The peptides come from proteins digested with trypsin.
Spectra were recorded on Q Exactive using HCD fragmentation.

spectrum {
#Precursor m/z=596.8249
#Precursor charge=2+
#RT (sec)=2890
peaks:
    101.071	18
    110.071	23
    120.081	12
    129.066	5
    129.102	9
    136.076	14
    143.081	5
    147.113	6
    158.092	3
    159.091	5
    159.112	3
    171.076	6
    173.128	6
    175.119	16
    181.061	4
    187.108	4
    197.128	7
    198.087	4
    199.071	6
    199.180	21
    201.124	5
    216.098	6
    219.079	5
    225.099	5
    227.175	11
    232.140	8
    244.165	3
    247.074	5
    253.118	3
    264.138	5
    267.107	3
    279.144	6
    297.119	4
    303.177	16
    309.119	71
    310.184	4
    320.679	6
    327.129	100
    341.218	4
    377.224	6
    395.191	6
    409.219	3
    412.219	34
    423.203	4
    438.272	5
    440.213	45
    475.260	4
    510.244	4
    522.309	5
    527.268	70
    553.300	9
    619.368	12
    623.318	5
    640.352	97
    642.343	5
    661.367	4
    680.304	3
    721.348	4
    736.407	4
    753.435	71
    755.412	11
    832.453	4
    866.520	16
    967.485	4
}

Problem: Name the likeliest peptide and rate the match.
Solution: {"(pyro)-QSQIILSHAGR": "99%"}

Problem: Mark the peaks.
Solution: 101.071 = imm Q, 110.071 = imm H, 129.066 = internal-AG, 158.092 = y1-NH3, 171.076 = a2, 173.128 = internal-LS-CO, 175.119 = y1, 181.061 = b2-H2O, 198.087 = internal-SQ-H2O, 199.071 = b2, 199.180 = internal-II-CO, 201.124 = internal-LS, 216.098 = internal-SQ, 225.099 = internal-SH, 227.175 = internal-II, 232.140 = y2, 264.138 = y5++, 303.177 = y3, 309.119 = b3-H2O, 320.679 = y6++, 327.129 = b3, 377.224 = y7++, 409.219 = internal-LSHA, 412.219 = a4, 440.213 = b4, 510.244 = y5-NH3, 527.268 = y5, 553.300 = b5, 640.352 = y6, 736.407 = y7-NH3, 753.435 = y7, 866.520 = y8